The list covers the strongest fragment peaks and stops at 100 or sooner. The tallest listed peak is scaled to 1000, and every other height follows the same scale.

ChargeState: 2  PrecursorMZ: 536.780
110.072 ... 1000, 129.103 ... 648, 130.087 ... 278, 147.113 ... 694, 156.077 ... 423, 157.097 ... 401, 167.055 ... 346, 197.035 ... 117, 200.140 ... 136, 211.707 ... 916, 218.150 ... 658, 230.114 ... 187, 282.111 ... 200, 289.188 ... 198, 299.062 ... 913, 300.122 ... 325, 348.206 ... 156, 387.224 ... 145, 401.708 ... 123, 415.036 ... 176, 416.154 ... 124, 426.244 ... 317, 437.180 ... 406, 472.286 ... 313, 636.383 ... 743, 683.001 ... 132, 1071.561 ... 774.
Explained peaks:
y1 147.113
y2 218.150
y3 289.188
y4 426.244
y6 636.383
y7++ 387.224
b3 300.122
b4 437.180
y1-H2O 129.103
y1-NH3 130.087
y2-H2O 200.140
b3-H2O 282.111
a2 157.097
int HPL 348.206
imm H 110.072
Leading candidate: SPDHPLHAAK
Confidence: 0.99
Mods: none
Chemical formula: C47H73N15O14
Calculated mass: 1071.5461 Da
Explained intensity: 58%
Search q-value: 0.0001
From protein: 3'-5' exonuclease DinG (dinG, P54394)
Position in protein: 839-848
Observed mass: 1071.545 Da
Stretches of unproven order: S1-D3, P5-L6

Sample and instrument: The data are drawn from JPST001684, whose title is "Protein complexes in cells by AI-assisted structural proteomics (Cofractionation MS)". Organism(s): Bacillus subtilis subsp. subtilis str. 168. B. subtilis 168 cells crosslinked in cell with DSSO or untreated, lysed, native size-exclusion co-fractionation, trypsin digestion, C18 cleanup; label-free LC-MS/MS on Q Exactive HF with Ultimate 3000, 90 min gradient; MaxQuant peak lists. Conditions of this sample: strain: 168. Proteins were digested with trypsin.